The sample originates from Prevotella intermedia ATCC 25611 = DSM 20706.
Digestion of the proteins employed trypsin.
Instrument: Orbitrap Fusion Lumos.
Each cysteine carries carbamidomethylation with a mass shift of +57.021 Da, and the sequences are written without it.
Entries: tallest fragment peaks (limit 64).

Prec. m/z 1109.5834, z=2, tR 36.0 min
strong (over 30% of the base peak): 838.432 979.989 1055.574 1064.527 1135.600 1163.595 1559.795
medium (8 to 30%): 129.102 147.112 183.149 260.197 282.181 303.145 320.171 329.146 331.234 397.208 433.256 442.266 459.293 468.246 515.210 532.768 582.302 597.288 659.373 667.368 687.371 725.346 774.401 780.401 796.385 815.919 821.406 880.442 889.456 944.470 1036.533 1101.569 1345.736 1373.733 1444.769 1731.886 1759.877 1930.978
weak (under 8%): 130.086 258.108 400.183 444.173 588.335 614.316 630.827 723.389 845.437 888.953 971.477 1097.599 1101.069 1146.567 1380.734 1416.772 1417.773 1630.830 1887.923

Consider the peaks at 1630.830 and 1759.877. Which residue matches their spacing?
Spacing 129.047 -> glutamate (E), residue mass 129.043.

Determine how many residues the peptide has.
20 residues.

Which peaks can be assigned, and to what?
147.112,y1
260.197,y2
331.234,y3
459.293,y4
588.335,y5
659.373,y6
774.401,y7
845.437,y8
1055.574,y10
1380.734,y13
320.171,b2
433.256,b3
667.368,b5
838.432,b7
1064.527,b9
1163.595,b10
582.302,b10²⁺
630.827,b11²⁺
1373.733,b12
687.371,b12²⁺
1444.769,b13
1559.795,b14
780.401,b14²⁺
1630.830,b15
815.919,b15²⁺
1759.877,b16
880.442,b16²⁺
1887.923,b17
944.470,b17²⁺
979.989,b18²⁺
1036.533,b19²⁺
129.102,y1-H2O
130.086,y1-NH3
442.266,y4-NH3
303.145,b2-NH3
821.406,b7-NH3
1146.567,b10-NH3
971.477,b18-NH3²⁺
1135.600,a10
1345.736,a12
1416.772,a13
1731.886,a16
1101.069,parent-NH3²⁺
258.108,internal-EQ
282.181,internal-PIA
329.146,internal-AEQ
397.208,internal-PIAD
400.183,internal-AEQA
444.173,internal-DAEQ
468.246,internal-PIADA
597.288,internal-PIADAE
1101.569,parent-NH3²⁺ iso1
1417.773,a13 iso1

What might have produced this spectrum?
YRLPHGNPEVPIADAEQAIK
Estimated confidence: 0.99

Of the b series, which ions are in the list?
b2, b3, b5, b7, b9, b10, b11, b12, b13, b14, b15, b16, b17, b18 and b19.